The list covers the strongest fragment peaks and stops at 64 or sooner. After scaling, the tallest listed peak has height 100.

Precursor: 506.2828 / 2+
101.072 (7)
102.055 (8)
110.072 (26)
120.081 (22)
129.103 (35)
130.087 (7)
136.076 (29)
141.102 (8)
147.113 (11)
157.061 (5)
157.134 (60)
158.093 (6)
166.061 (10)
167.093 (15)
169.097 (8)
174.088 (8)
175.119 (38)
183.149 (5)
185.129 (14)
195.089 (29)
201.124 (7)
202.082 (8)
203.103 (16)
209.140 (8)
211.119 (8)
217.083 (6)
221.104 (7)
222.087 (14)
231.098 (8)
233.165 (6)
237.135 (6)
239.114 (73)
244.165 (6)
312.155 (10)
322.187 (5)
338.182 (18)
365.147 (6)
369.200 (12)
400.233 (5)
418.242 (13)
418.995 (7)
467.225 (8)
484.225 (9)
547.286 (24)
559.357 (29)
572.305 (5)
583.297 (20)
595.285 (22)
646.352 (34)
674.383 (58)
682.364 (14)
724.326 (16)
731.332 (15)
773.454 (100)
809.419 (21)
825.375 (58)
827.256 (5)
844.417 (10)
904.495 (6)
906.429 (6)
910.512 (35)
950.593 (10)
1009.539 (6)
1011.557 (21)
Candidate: THVDTVLAR, secure
Molecular formula: C43H74N14O14; Calculated mass: 1010.5509 Da; Bond coverage: 5 of 8; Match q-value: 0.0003; Source protein: Intraflagellar transport protein 80 (Tb10.61.1560, Q388A9); Protein positions: 722-730; Organism: Trypanosoma brucei; Measured neutral mass: 1010.551 Da; Order taken from the database: T5-A8
Fragment ions: immonium H = 110.07, y1-NH3 = 158.09, y1 = 175.12, a2 = 211.12, b2-H2O = 221.10, b2 = 239.11, b3 = 338.18, y5 = 559.36, y6 = 674.38, y7 = 773.45, y8 = 910.51, precursor = 1011.56

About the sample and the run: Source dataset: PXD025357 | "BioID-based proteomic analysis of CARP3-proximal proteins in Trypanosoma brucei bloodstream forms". The sample derives from Trypanosoma brucei. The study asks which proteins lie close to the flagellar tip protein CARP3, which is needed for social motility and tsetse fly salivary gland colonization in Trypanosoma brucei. The sample: material: cells; time: bloodstream form. Protein digestion was performed with trypsin. Acquisition was done on Q Exactive. Multiply charged fragments may be listed at their singly charged m/z, since the data were charge-deconvoluted.